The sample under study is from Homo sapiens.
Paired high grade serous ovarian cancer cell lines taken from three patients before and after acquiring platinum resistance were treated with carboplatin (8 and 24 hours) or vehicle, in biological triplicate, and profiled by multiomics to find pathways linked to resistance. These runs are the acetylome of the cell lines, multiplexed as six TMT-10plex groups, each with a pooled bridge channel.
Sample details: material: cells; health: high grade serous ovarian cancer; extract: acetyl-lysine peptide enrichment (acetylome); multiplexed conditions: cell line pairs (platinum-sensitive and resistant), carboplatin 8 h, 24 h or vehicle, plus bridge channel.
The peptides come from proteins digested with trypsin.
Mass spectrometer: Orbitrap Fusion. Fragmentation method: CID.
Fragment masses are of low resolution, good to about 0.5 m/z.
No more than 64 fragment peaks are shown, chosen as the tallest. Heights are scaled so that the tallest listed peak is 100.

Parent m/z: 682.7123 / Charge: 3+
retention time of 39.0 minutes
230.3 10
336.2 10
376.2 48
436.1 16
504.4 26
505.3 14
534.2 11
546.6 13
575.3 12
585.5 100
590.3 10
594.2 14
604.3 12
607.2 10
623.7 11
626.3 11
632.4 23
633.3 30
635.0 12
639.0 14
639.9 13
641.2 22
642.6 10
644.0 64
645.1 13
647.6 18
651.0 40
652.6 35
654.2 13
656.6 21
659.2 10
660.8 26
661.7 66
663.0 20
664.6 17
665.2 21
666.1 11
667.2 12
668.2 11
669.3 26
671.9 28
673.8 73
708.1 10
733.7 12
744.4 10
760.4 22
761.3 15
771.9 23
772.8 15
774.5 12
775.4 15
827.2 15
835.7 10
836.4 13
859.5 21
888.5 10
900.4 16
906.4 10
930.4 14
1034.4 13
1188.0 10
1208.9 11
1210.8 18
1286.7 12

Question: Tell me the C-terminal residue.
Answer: That is lysine (K).

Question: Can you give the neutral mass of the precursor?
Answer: From (m/z − 1.00728) × 3 we get 2045.115 Da.

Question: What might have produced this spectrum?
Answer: (tmt)-LADSDQASK(ac)VQQQK(tmt)
ID confidence: very strong, 99%

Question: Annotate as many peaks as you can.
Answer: y(1) (376.2), y(2) (504.4), y(3) (632.4), y(4) (760.4), y(5) (859.5), b(7) (930.4), b(10) (1286.7), b(10)^2 (644.0), b(11)^2 (708.1), b(12)^2 (771.9), b(13)^2 (836.4), b(10)-H2O^2 (635.0), b(9)-H2O^2 or y(8)-H2O^2 (585.5), b(9)^2 or y(8)^2 (594.2)

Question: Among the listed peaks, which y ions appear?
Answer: y1, y2, y3, y4 and y5.

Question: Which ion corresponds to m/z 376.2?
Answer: m/z 376.2 represents y(1), namely the last residue (K), charge 1+.